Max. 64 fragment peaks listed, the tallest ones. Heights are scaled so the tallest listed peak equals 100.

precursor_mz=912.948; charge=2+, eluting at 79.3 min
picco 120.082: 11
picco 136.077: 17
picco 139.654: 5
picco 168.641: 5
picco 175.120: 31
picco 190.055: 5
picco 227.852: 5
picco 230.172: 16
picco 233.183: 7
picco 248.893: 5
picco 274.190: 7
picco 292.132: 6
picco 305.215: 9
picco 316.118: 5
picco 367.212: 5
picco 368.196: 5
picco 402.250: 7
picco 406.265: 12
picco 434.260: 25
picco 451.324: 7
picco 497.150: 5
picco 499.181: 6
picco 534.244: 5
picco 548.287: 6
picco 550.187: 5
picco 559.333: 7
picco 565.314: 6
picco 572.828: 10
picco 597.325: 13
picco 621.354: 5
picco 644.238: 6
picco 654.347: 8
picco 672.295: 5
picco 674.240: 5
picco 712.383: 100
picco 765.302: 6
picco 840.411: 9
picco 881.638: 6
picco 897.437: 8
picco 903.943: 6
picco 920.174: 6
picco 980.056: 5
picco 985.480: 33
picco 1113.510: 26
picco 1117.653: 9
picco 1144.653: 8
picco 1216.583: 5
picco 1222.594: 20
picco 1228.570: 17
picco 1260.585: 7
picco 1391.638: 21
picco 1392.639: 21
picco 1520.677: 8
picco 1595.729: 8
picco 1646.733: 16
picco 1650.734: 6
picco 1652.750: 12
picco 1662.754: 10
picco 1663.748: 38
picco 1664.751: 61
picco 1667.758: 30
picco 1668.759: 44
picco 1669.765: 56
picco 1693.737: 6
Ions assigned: 120.08 = imm(F), 136.08 = imm(Y), 175.12 = y1, 274.19 = y2, 292.13 = internal YQ, 305.22 = whole tag, 402.25 = y3, 406.27 = a1, 434.26 = b1, 548.29 = y4-NH3, 565.31 = y4, 597.33 = b2, 654.35 = b3, 712.38 = y5, 840.41 = b5, 897.44 = b6, 903.94 = precursor-H2O++, 985.48 = y8, 1113.51 = b8, 1228.57 = y11, 1260.59 = b9, 1391.64 = y12, 1392.64 = y12 M+1
Ranking:
- [TMTpro]-EYGGEGTDFYQVR (secure)
Mods: a TMTpro tag on the N-terminus; Formula: C75[13C]7H118N18[15N]2O27; Calculated monoisotopic mass: 1823.8651 Da; Intensity explained: 45%; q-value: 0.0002; Source protein: Intraflagellar transport protein 172 homolog (Ift172, Q6VH22); Protein positions: 673-685; Precursor neutral mass: 1823.881 Da; Residues whose order the peaks leave open: G4-E5, T7-D8

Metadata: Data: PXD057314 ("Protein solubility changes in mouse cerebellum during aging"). Sample species: Mus musculus. Enzyme used for proteolysis: trypsin. Instrument: Orbitrap Exploris 480, HCD.